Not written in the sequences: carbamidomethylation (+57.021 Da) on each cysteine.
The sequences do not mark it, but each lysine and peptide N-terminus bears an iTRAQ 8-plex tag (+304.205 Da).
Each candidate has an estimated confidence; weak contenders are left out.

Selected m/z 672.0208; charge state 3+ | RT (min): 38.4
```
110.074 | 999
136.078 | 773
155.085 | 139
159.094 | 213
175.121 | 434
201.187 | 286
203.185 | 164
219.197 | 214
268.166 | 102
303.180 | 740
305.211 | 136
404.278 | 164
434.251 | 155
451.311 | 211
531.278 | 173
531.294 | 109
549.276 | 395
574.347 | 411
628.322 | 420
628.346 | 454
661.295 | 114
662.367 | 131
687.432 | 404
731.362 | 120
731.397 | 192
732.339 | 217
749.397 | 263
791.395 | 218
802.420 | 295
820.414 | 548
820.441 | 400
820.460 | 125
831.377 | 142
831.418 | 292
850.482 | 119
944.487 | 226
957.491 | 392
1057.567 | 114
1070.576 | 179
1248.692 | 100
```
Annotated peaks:
175.12 y1 +R
303.18 y2 +Q
661.30 y5 +GWD
732.34 y6 +A
831.42 y7 +V
944.49 y8 +I
1057.57 y9 +L
434.25 b1 +E
549.28 b2 +D
662.37 b3 +L
749.40 b4 +S
820.44 b5 +A
957.49 b6 +H
1070.58 b7 +L
531.28 b2-H2O
731.40 b4-H2O
802.42 b5-H2O
110.07 H immonium
159.09 W immonium
305.21 whole tag
Peptide: EDLSAHLIVAGWDQR (0.99)
Modifications: only the fixed ones | Chemical formula: C82[13C]7H140N25[15N]O27 | Calculated monoisotopic mass: 2013.0586 Da | Share of listed intensity explained: 54% | Bond coverage: 12 of 14

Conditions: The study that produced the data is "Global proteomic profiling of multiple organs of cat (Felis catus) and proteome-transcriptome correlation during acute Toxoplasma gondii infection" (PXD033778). Sampled organism(s): Felis catus. Experimental condition: time: 7 days post-infection. For digestion, trypsin was used. Instrument | TripleTOF 5600.